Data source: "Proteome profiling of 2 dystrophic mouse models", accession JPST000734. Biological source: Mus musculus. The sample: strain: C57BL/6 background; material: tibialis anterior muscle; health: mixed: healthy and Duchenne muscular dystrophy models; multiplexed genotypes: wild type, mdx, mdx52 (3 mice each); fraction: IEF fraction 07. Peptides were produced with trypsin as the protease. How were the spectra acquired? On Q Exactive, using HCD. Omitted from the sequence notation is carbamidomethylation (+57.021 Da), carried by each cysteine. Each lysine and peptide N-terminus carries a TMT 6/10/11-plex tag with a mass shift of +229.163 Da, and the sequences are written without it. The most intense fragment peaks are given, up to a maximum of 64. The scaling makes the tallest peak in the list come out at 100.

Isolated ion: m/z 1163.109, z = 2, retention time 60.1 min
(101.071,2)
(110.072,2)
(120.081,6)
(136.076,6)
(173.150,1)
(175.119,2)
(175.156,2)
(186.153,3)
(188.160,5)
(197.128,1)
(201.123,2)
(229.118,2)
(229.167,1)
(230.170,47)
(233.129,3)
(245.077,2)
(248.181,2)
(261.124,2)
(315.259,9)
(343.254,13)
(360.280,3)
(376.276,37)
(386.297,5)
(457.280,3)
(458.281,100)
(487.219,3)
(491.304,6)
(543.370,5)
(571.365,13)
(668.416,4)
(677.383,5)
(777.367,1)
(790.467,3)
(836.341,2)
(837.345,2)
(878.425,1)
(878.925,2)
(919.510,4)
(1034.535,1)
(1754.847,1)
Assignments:
| m/z | ion |
|---|---|
| 376.28 | y1 |
| 491.30 | y2 |
| 677.38 | y3 |
| 790.47 | y4 |
| 919.51 | y5 |
| 1034.54 | y6 |
| 1754.85 | y12 |
| 343.25 | b1 |
| 458.28 | b2 |
| 571.37 | b3 |
| 668.42 | b4 |
| 315.26 | a1 |
| 543.37 | a3 |
| 201.12 | int DL-CO |
| 229.12 | int DL |
| 233.13 | int PY-CO |
| 245.08 | int DE |
| 261.12 | int PY |
| 487.22 | int PPYE |
| 120.08 | imm. F |
| 136.08 | imm. Y |
| 230.17 | intact tag |
Candidate sequences:
1) LDLPPYESFDELWDK: 99%
Molecular formula: C104[13C]8H163N19[15N]2O32 | Calculated mass: 2324.1982 Da | Intensity explained: 87% | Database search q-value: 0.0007 | Protein: E3 ubiquitin-protein ligase NEDD4 (Nedd4, P46935) | Location: 858-872 | Precursor neutral mass: 2324.203 Da | Order not fixed by the main ion series: P5-F9